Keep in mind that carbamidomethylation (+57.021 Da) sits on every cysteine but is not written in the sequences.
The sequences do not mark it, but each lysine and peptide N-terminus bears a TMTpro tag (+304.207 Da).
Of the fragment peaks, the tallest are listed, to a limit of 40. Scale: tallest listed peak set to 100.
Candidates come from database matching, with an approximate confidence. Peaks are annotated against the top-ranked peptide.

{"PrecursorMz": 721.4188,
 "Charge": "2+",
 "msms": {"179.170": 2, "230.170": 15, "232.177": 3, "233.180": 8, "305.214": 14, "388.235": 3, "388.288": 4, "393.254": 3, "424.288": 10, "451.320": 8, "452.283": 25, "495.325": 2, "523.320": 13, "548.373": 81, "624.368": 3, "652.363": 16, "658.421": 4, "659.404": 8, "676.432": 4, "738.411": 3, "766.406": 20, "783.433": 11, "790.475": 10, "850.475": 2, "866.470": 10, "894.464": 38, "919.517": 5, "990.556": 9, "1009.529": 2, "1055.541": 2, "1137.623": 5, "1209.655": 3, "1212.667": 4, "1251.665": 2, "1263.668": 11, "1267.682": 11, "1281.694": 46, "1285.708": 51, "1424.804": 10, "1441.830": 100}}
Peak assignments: 305.21 whole tag; 424.29 a(1); 451.32 y(1); 452.28 b(1); 495.33 a(2); 523.32 b(2); 548.37 y(2); 624.37 a(3); 652.36 b(3); 658.42 y(3)-H2O; 659.40 y(3)-NH3; 676.43 y(3); 738.41 a(4); 766.41 b(4); 790.48 y(4); 866.47 a(5); 894.46 b(5); 919.52 y(5); 990.56 y(6); 1441.83 precursor
Proposed peptides:
  FAENQPK, almost certain
Mods: only the fixed ones
Theoretical neutral mass: 1440.8222 Da
Explained intensity: 66%
Measured neutral mass: 1440.823 Da
Residues the ladder does not order: none

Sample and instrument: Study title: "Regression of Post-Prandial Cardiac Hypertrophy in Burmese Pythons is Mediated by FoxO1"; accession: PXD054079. The sample originates from Python bivittatus. Sample details: material: heart ventricle tissue; mixed: pooled feeding timepoints (TMT multiplex). Proteolytic enzyme: trypsin. MS instrument: Q Exactive HF-X. Fragment peaks have been charge-reduced to 1+ wherever their charge could be determined.